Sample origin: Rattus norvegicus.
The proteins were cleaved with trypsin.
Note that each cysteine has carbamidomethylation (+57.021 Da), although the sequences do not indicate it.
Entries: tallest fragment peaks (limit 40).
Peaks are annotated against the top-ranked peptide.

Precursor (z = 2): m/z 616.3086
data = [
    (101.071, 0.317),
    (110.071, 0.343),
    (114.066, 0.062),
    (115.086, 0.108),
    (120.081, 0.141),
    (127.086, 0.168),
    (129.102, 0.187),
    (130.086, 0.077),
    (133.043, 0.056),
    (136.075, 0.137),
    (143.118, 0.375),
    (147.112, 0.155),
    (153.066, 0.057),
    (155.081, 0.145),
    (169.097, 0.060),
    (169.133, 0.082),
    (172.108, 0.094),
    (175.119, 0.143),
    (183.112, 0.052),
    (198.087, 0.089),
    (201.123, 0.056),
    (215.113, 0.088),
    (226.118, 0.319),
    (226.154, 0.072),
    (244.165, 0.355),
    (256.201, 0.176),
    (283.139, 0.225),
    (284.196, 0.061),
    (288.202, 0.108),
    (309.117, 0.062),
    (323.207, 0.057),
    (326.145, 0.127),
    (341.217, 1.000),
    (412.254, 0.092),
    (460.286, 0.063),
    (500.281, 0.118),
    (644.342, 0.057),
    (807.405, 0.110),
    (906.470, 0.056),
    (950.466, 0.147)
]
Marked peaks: 147.112 y1 | 244.165 y2 | 341.217 y3 | 412.254 y4 | 644.342 y6 | 807.405 y7 | 906.470 y8 | 198.087 b2 | 326.145 b3 | 129.102 y1-H2O | 130.086 y1-NH3 | 226.154 y2-H2O | 323.207 y3-H2O | 309.117 b3-NH3 | 101.071 immonium Q | 136.075 immonium Y
Proposed sequence: [Carbamyl]-GPQVYTMAPPK, probability 85%
Elemental formula: C55H86N14O16S
Precursor error: -3.3 ppm
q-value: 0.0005
Neutral mass: 1230.603 Da